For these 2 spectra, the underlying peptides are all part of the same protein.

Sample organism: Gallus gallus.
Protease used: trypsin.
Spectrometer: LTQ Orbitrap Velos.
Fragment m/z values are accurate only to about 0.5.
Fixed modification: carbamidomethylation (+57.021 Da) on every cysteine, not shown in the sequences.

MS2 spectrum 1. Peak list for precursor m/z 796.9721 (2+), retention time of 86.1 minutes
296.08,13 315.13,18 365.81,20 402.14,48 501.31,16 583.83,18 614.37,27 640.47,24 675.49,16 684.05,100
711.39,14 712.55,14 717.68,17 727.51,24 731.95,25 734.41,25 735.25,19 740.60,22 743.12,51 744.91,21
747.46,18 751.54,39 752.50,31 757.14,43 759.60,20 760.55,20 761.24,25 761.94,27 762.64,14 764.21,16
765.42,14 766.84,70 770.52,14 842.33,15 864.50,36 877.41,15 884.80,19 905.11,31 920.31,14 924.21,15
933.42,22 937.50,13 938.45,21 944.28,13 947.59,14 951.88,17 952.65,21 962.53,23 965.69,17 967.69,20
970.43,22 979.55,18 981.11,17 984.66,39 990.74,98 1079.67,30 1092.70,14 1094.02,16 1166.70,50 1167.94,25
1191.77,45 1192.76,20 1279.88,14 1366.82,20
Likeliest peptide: LLSISNTLHLVSPAK, 99%
Ions assigned:
296.08,13[n/a] 315.13,18[y3] 365.81,20[n/a] 402.14,48[y4] 501.31,16[y5] 583.83,18[y11^2] 614.37,27[y6] 640.47,24[n/a] 675.49,16[n/a] 684.05,100[y13^2]
711.39,14[b7-H2O] 712.55,14[n/a] 717.68,17[n/a] 727.51,24[n/a] 731.95,25[n/a] 734.41,25[y7-NH3] 735.25,19[n/a] 740.60,22[y14^2] 743.12,51[n/a] 744.91,21[n/a]
747.46,18[n/a] 751.54,39[y7] 752.50,31[n/a] 757.14,43[n/a] 759.60,20[n/a] 760.55,20[n/a] 761.24,25[n/a] 761.94,27[n/a] 762.64,14[n/a] 764.21,16[n/a]
765.42,14[n/a] 766.84,70[n/a] 770.52,14[n/a] 842.33,15[n/a] 864.50,36[y8] 877.41,15[n/a] 884.80,19[n/a] 905.11,31[n/a] 920.31,14[n/a] 924.21,15[n/a]
933.42,22[n/a] 937.50,13[n/a] 938.45,21[n/a] 944.28,13[n/a] 947.59,14[y9-H2O] 951.88,17[n/a] 952.65,21[n/a] 962.53,23[b9-NH3] 965.69,17[y9] 967.69,20[n/a]
970.43,22[n/a] 979.55,18[b9] 981.11,17[n/a] 984.66,39[n/a] 990.74,98[n/a] 1079.67,30[y10] 1092.70,14[b10] 1094.02,16[n/a] 1166.70,50[y11] 1167.94,25[n/a]
1191.77,45[b11] 1192.76,20[b11 M+1] 1279.88,14[y12] 1366.82,20[y13]

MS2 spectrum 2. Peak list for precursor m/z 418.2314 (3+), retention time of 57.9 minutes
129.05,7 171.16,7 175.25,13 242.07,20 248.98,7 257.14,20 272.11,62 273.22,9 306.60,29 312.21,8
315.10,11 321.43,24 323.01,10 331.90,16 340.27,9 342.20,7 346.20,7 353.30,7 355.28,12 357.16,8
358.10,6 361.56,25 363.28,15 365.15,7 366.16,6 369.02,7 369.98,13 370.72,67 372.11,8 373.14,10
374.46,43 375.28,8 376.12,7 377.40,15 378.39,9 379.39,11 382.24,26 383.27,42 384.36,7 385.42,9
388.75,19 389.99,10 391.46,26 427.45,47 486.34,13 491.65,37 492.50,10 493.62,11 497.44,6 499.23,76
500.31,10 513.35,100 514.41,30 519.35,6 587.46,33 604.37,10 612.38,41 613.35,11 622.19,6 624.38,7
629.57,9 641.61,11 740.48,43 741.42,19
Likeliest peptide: HVFDLQLQPR, 99%
Ions assigned:
129.05,7[n/a] 171.16,7[n/a] 175.25,13[y1] 242.07,20[n/a] 248.98,7[n/a] 257.14,20[n/a] 272.11,62[y2] 273.22,9[n/a] 306.60,29[b5^2] 312.21,8[n/a]
315.10,11[n/a] 321.43,24[y5^2] 323.01,10[n/a] 331.90,16[n/a] 340.27,9[n/a] 342.20,7[n/a] 346.20,7[n/a] 353.30,7[n/a] 355.28,12[n/a] 357.16,8[n/a]
358.10,6[n/a] 361.56,25[n/a] 363.28,15[n/a] 365.15,7[n/a] 366.16,6[n/a] 369.02,7[n/a] 369.98,13[n/a] 370.72,67[b6^2] 372.11,8[n/a] 373.14,10[n/a]
374.46,43[n/a] 375.28,8[n/a] 376.12,7[n/a] 377.40,15[n/a] 378.39,9[n/a] 379.39,11[n/a] 382.24,26[y3-H2O] 383.27,42[y3-NH3] 384.36,7[n/a] 385.42,9[n/a]
388.75,19[n/a] 389.99,10[n/a] 391.46,26[n/a] 427.45,47[b7^2] 486.34,13[n/a] 491.65,37[b8^2] 492.50,10[n/a] 493.62,11[n/a] 497.44,6[n/a] 499.23,76[b4]
500.31,10[b4 M+1] 513.35,100[y4] 514.41,30[y4 M+1] 519.35,6[n/a] 587.46,33[n/a] 604.37,10[n/a] 612.38,41[b5] 613.35,11[b5 M+1] 622.19,6[n/a] 624.38,7[y5-NH3]
629.57,9[n/a] 641.61,11[n/a] 740.48,43[b6] 741.42,19[b6 M+1]

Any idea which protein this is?
Apolipoprotein B (APOB, A0A8V0XV56).